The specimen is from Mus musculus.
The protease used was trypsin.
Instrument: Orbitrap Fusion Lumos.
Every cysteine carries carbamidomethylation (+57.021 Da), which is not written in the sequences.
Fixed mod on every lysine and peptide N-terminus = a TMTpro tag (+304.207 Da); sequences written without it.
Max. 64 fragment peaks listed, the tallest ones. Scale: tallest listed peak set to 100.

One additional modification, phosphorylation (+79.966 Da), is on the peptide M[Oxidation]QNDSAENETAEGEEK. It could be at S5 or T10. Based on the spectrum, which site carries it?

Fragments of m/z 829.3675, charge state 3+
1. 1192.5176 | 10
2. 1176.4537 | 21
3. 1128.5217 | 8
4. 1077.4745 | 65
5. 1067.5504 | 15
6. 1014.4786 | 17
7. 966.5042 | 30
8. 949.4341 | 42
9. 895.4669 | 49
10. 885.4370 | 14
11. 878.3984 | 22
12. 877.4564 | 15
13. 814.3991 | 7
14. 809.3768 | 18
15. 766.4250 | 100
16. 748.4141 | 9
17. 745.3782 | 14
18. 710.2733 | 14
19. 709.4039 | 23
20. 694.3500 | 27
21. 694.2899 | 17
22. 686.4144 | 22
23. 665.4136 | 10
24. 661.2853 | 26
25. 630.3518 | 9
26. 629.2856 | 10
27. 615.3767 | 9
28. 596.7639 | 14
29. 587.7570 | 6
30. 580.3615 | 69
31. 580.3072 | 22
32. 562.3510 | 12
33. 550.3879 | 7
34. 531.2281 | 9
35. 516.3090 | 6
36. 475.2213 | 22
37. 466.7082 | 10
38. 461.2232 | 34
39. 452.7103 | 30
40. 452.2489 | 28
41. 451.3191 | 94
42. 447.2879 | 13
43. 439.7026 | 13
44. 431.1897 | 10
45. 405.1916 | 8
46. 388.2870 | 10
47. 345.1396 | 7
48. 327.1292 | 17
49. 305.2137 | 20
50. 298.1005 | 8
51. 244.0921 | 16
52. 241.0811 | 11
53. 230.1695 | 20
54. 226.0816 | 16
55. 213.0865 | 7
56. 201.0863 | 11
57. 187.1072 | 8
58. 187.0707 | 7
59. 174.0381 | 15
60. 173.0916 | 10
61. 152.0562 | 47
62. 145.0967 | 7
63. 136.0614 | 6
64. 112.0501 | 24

The site turns out to be S5: M[Oxidation]QNDS[Phospho]AENETAEGEEK. The ion evidence from y7 at 1067.5504 and b7 at 1176.4537 matches a modified S5 and not a modification on T10.

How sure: 0.99
Peak labels: internal TA-CO 145.0967 | internal TA 173.0916 | internal EG 187.0707 | internal AE 201.0863 | internal EN-H2O 226.0816 | internal EN 244.0921 | intact tag 305.2137 | internal NET-H2O 327.1292 | internal NET 345.1396 | y1 451.3191 | b1 452.2489 | b2-CH4SO 516.3090 | y2-H2O 562.3510 | b2 580.3072 | y2 580.3615 | b3-CH4SO 630.3518 | b3 694.3500 | y3 709.4039 | b4-CH4SO 745.3782 | y4-H2O 748.4141 | y4 766.4250 | b4 809.3768 | y5-H2O 877.4564 | b5-H3PO4 878.3984 | y5 895.4669 | b6-H3PO4 949.4341 | y6 966.5042 | y7 1067.5504 | b7 1176.4537 | b8-H3PO4 1192.5176